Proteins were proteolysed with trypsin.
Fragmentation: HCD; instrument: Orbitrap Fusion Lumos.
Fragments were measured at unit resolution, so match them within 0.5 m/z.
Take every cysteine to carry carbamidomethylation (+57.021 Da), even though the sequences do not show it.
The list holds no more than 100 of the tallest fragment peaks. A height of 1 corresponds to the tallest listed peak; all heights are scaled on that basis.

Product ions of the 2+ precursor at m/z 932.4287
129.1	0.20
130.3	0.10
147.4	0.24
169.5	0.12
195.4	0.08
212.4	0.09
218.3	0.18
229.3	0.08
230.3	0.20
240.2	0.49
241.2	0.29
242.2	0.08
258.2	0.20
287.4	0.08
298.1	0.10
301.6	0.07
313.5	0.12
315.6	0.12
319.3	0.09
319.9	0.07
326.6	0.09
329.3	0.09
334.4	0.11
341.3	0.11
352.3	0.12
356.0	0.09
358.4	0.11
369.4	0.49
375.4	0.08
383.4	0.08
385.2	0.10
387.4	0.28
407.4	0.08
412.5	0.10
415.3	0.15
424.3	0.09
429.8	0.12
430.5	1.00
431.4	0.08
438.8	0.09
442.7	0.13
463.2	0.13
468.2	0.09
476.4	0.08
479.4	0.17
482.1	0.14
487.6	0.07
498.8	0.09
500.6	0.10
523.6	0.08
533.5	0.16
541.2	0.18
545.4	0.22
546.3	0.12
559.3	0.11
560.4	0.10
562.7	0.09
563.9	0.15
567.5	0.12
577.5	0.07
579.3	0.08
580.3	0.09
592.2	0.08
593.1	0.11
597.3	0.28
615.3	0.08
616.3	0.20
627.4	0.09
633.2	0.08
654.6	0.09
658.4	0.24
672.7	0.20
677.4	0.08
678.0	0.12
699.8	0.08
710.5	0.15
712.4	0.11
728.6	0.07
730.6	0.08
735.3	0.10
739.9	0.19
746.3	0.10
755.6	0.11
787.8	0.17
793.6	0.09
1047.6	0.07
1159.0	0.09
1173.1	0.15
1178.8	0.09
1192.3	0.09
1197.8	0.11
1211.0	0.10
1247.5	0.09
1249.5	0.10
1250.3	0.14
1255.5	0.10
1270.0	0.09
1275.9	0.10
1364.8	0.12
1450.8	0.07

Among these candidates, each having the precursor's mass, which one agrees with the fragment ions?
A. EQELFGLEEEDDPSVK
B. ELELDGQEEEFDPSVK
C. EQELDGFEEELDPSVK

C

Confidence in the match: confident
Peak identities:
  430.5 y4
  240.2 b2-H2O
  369.4 b3-H2O
  387.4 b3
  147.4 y1
  658.4 y6
  545.4 y5
  230.3 a2
  258.2 b2
  787.8 y7
  1364.8 y12
  500.6 b4
  523.6 y9^2
  615.3 b5
  431.4 y4 13C